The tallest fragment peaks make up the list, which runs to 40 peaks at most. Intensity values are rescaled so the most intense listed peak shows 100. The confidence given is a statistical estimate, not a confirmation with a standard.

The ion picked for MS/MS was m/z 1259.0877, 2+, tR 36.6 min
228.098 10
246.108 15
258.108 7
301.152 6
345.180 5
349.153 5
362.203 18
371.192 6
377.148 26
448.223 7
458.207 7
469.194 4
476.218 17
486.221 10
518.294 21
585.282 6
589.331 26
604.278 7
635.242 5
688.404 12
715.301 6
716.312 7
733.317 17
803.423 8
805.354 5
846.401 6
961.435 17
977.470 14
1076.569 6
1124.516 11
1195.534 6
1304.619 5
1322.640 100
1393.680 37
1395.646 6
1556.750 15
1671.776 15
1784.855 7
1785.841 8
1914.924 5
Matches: {"SSAMVQELDYAPTFC(pam)DVAGVNTK": 0.90}
Mods: propionamide on C15 | Chemical formula: C108H169N27O38S2 | Precursor error: +1.8 ppm | Share of listed intensity explained: 87% | Cleavages seen: 15 of 22 | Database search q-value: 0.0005 | Precursor neutral mass: 2516.161 Da | Stretches of unproven order: S1-A3, P12-F14, G19-V20, N21-K23
Assignments: 1322.640 = y12, 1393.680 = y13, 377.148 = b4, 589.331 = y6, 518.294 = y5, 362.203 = y3, 733.317 = b7, 476.218 = b5, 961.435 = b9, 246.108 = b3, 1671.776 = y15, 1556.750 = y14, 977.470 = y9, 688.404 = y7, 228.098 = b3-H2O, 486.221 = internal QELD, 803.423 = y8, 604.278 = b6, 458.207 = b5-H2O, 258.108 = internal QE, 448.223 = a5, 1784.855 = y16, 846.401 = b8, 1195.534 = b11, 715.301 = b7-H2O, 371.192 = internal QEL, 1304.619 = y12-H2O, 345.180 = y3-NH3, 349.153 = a4

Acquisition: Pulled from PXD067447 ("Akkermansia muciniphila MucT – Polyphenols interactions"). Organism: Akkermansia muciniphila ATCC BAA-835. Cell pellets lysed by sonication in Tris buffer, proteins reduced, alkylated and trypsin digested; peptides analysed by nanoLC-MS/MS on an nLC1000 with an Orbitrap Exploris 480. Peptides were produced with trypsin as the protease. MS/MS on Orbitrap Exploris 480, fragmentation by HCD.